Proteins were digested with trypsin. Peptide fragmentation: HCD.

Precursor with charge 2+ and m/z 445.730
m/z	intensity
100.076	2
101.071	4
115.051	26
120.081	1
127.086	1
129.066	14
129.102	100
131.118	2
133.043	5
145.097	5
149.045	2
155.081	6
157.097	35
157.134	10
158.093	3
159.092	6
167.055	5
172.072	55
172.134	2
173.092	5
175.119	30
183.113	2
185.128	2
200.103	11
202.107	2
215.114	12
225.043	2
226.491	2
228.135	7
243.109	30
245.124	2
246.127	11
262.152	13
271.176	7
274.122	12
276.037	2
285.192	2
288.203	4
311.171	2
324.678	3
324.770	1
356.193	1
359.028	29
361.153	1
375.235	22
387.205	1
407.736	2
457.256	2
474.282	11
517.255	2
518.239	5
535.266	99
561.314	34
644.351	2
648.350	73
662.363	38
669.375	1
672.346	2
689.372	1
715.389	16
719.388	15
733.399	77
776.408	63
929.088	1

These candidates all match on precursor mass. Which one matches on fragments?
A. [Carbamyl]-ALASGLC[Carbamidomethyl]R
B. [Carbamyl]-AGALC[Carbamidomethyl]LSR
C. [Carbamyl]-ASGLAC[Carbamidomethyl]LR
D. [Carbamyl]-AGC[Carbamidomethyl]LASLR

B: [Carbamyl]-AGALC[Carbamidomethyl]LSR.

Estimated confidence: 0.90
Matched peaks:
101.071 → internal GA-CO
115.051 → b1
129.066 → internal GA
133.043 → imm. C(cam)
157.134 → internal AL-CO
158.093 → y1-NH3
172.072 → b2
175.119 → y1
185.128 → internal AL
215.114 → a3
243.109 → b3
245.124 → y2-NH3
246.127 → internal LC[Carbamidomethyl]-CO
262.152 → y2
274.122 → internal LC[Carbamidomethyl]
324.678 → y5++
356.193 → b4
361.153 → internal C[Carbamidomethyl]LS
375.235 → y3
387.205 → internal LC[Carbamidomethyl]L
517.255 → y4-H2O
518.239 → y4-NH3
535.266 → y4
648.350 → y5
719.388 → y6
776.408 → y7